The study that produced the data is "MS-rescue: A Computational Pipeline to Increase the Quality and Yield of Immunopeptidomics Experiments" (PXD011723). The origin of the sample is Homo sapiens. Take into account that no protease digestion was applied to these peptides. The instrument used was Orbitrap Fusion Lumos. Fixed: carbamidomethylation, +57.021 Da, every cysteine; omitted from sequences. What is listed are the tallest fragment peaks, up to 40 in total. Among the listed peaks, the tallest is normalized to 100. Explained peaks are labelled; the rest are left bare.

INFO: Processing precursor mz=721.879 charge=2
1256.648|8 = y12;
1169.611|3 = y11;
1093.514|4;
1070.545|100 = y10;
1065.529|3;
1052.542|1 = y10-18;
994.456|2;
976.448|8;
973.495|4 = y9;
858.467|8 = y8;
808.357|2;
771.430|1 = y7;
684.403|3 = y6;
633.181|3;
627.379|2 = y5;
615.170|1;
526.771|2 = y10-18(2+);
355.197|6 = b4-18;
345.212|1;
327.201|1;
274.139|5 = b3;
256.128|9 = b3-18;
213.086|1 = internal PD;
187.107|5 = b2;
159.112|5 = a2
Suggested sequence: SVSVPDSSGPERIL (confident, 99%)
Matched intensity: 87%; Cleavages seen: 8 of 13; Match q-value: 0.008; Source protein: Heterogeneous nuclear ribonucleoprotein K (HNRNPK, P61978); Residues: 75-88; Organism: Homo sapiens; Neutral mass: 1441.743 Da; Order not fixed by the main ion series: S1-V2, P10-L14